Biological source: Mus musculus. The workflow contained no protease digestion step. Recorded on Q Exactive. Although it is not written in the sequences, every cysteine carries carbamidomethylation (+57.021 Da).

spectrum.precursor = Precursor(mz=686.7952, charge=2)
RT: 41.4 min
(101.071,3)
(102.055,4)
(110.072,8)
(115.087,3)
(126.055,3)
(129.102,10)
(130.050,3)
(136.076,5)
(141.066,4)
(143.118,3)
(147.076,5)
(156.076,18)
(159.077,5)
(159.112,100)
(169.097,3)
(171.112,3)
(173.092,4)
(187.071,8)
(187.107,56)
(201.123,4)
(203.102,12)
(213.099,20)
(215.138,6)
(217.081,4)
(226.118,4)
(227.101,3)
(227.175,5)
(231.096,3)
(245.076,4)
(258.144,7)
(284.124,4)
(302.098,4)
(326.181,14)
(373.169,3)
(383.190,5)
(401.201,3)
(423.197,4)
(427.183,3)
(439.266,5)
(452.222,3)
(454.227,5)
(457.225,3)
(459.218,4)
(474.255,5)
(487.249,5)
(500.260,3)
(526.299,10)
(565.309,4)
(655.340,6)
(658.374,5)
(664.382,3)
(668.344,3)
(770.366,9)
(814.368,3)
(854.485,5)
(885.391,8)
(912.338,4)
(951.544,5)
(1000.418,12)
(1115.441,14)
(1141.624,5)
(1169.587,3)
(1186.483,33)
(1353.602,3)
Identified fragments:
  102.055 imm. E
  110.072 imm. H
  143.118 VA-CO internal
  156.076 y1
  159.077 AD-CO internal
  159.112 a2
  169.097 b2-H2O
  171.112 VA internal
  187.071 AD internal
  187.107 b2
  201.123 SL internal
  213.099 y2
  217.081 ES internal
  227.175 LL internal
  245.076 DE internal
  258.144 b3
  302.098 ADD internal
  326.181 y3
  373.169 b4
  439.266 y4
  526.299 y5
  655.340 y6
  770.366 y7
  885.391 y8
  1000.418 y9
  1115.441 y10
  1186.483 y11
Candidate peptides:
1. SVADDDDESLLGH [0.99]
Elemental formula: C55H85N15O26
Theoretical neutral mass: 1371.5790 Da
Intensity explained: 70%
Cleavages seen: 11 of 12
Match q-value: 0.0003
Protein match: Adenosine 5'-monophosphoramidase HINT1 (Hint1, P70349)
Protein positions: 64-76
Precursor neutral mass: 1371.576 Da
Order not shown by the fragments: S1-V2